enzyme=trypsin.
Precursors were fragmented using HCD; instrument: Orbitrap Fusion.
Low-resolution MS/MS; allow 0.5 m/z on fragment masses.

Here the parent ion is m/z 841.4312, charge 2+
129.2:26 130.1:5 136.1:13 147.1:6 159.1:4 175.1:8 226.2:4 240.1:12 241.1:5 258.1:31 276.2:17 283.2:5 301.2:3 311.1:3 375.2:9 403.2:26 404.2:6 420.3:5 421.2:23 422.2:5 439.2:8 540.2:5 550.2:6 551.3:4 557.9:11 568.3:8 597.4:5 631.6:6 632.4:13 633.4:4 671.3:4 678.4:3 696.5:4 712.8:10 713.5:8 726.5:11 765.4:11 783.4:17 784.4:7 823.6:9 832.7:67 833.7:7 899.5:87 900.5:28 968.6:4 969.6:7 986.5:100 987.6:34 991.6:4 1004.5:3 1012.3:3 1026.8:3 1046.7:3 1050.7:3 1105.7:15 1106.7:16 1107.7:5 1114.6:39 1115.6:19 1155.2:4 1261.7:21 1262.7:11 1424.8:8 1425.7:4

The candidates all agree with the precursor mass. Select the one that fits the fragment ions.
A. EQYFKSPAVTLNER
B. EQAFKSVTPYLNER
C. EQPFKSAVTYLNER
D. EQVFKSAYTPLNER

Answer A: EQYFKSPAVTLNER.

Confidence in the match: firm, 99%
Fragment ions:
- y1 +R, 175.1
- y5, 632.4
- y8 +PAV, 899.5
- y9 +S, 986.5
- y10 +K, 1114.6
- y10++, 557.9
- y11 +F, 1261.7
- y11++, 631.6
- y12 +Y, 1424.8
- y12++, 712.8
- b2 +EQ, 258.1
- b3 +Y, 421.2
- b4 +F, 568.3
- b5 +K, 696.5
- b6 +S, 783.4
- b9 +PAV, 1050.7
- y9-H2O, 968.6
- y9-NH3, 969.6
- b2-H2O, 240.1
- b3-H2O, 403.2
- b4-H2O, 550.2
- b5-H2O, 678.4
- b6-H2O, 765.4
- a4, 540.2
- parent-H2O++, 832.7
- Imm-Y, 136.1
- b3 13C, 422.2
- y5 13C, 633.4
- y8 13C, 900.5
- y9 13C, 987.6
- y10 13C, 1115.6
- y11 13C, 1262.7
- y12 13C, 1425.7